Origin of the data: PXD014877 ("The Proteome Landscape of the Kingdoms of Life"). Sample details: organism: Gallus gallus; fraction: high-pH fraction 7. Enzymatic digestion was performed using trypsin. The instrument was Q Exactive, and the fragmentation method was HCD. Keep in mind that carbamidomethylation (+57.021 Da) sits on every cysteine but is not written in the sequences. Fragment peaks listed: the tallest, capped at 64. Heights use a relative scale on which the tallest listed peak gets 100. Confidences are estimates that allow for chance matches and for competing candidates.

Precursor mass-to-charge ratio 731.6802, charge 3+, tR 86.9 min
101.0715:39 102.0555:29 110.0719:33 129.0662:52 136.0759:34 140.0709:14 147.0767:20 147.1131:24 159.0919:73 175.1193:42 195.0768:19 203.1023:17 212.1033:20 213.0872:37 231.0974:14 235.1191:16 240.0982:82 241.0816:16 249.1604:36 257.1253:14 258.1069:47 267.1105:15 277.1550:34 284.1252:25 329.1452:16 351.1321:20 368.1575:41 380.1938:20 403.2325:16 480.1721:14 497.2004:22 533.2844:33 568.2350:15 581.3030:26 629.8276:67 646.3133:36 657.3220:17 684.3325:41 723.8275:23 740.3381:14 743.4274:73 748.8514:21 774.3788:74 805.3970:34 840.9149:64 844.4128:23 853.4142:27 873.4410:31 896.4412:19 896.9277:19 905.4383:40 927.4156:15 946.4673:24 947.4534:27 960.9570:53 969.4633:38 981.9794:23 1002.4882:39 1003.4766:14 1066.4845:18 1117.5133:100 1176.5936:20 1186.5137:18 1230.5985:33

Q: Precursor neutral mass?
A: It comes to 2192.019 Da, via (m/z − 1.00728) × 3.

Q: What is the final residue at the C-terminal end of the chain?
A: Arginine [R].

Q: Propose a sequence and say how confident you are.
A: ETAWGTPHHSMSQPIMVQR 0.99

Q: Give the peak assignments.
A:
774.3788  y13^2
743.4274  y6
159.0919  imm(W)
175.1193  y1
101.0715  imm(Q)
213.0872  b2-H2O
110.0719  imm(H)
533.2844  y4
102.0555  a1
853.4142  y15^2
284.1252  b3-H2O
946.4673  y16^2
844.4128  y15-H2O^2
981.9794  y17^2
1176.5936  y10
203.1023  a2
657.3220  y11^2
231.0974  b2